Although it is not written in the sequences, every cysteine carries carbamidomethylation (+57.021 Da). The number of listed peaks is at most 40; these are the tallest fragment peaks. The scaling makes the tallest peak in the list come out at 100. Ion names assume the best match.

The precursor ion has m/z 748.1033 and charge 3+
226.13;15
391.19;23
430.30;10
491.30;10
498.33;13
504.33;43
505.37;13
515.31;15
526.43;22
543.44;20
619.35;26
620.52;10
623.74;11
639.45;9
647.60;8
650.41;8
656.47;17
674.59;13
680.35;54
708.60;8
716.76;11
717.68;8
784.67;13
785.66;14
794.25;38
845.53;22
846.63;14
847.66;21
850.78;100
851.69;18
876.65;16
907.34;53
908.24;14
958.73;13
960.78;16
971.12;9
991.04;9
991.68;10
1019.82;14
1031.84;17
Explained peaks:
m/z 391.19: y3 +FPK
m/z 647.60: y5 +QK
m/z 847.66: y7 +LS
m/z 960.78: y8 +I
m/z 1031.84: y9 +A
m/z 794.25: y14^2
m/z 850.78: y15^2 +L
m/z 907.34: y16^2 +I
m/z 971.12: y17^2 +Q
m/z 1019.82: y18^2 +P
m/z 680.35: y18^3
m/z 430.30: b4
m/z 543.44: b5 +I
m/z 656.47: b6 +L
m/z 784.67: b7 +Q
m/z 526.43: b5-NH3
m/z 639.45: b6-NH3
Leading candidate: FGPQILQSINIAILSQKFPK
Certainty: near certain, 99%
Could also be: n/a
Elemental formula: C106H172N26O27; Calculated mass: 2241.2885 Da; Precursor mass error: -0.2 ppm; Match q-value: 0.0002

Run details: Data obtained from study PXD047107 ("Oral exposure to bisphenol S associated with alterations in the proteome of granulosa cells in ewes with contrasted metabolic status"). Sample: Ovis aries. The proteins were cleaved with trypsin. Spectra were acquired on LTQ Orbitrap Velos. Fragment masses are of low resolution, good to about 0.5 m/z.